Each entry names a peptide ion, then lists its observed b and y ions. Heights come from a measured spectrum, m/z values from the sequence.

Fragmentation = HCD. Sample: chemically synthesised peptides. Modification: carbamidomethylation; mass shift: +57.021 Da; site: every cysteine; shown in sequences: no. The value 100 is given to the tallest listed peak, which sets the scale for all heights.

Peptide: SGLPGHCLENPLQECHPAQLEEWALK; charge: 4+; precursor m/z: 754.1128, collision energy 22
<pre>
(258.145,18) [b3]
(476.221,5) [b9^2+]
(533.243,15) [b10^2+]
(581.769,20) [b11^2+]
(638.311,18) [b12^2+]
(650.324,59) [y16^3+]
(688.339,25) [y17^3+]
(702.340,7) [b13^2+]
(741.364,5) [y12^2+]
(805.885,24) [y13^2+]
(869.914,72) [y14^2+]
(919.435,100) [y23^3+]
(926.457,13) [y15^2+]
(951.435,14) [b9]
(974.983,54) [y16^2+]
(1032.004,17) [y17^2+]
(1065.478,21) [b10]
</pre>

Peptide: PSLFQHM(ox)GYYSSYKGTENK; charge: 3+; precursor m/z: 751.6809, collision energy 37
<pre>
(147.113,49) [y1]
(185.092,100) [b2]
(261.156,59) [y2]
(298.176,44) [b3]
(445.245,18) [b4]
(457.713,22) [b8^2+]
(491.246,19) [y4]
(548.267,80) [y5]
(676.362,55) [y6]
(710.362,27) [b6]
(839.426,18) [y7]
(926.458,25) [y8]
(1013.490,45) [y9]
(1176.553,21) [y10]
</pre>

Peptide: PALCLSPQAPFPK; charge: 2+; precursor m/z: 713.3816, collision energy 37
<pre>
(147.113,11) [y1]
(169.097,96) [b2]
(244.166,100) [y2]
(282.181,30) [b3]
(391.234,10) [y3]
(392.721,2) [y7^2+]
(442.212,20) [b4]
(488.287,57) [y4]
(555.296,5) [b5]
(559.324,24) [y5]
(642.328,9) [b6]
(687.382,3) [y6]
(739.381,3) [b7]
(784.435,43) [y7]
(867.439,3) [b8]
(871.467,29) [y8]
(938.476,3) [b9]
(984.551,15) [y9]
(1035.529,1) [b10]
(1144.582,13) [y10]
(1182.598,2) [b11]
(1257.666,7) [y11]
(1328.703,4) [y12]
</pre>